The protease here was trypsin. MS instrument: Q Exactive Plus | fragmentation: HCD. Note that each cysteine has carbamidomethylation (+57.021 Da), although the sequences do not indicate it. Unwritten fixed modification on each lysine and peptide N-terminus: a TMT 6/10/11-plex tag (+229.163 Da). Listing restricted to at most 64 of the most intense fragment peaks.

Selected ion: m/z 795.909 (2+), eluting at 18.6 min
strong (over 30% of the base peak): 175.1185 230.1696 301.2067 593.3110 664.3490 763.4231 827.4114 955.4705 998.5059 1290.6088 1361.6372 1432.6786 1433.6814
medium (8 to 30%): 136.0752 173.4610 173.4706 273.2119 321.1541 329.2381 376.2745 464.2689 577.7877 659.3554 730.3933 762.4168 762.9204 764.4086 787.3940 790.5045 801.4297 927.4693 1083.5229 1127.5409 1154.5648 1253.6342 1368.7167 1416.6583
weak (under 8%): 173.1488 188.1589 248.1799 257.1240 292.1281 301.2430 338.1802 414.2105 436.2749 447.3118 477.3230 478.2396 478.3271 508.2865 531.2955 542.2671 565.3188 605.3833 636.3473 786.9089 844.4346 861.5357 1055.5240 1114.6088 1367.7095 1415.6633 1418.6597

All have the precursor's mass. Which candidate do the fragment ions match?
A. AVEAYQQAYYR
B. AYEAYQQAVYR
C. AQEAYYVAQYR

Candidate B, AYEAYQQAVYR.

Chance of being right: 0.99
Fragment ions:
175.1185	y1
338.1802	y2
508.2865	y4
636.3473	y5
764.4086	y6
927.4693	y7
998.5059	y8
1127.5409	y9
1290.6088	y10
301.2067	b1
464.2689	b2
593.3110	b3
664.3490	b4
827.4114	b5
955.4705	b6
1083.5229	b7
1154.5648	b8
1253.6342	b9
321.1541	y2-NH3
273.2119	a1
436.2749	a2
565.3188	a3
786.9089	parent-H2O 2+
787.3940	parent-NH3 2+
257.1240	internal-QQ
292.1281	internal-YQ
136.0752	immonium Y
230.1696	tag ion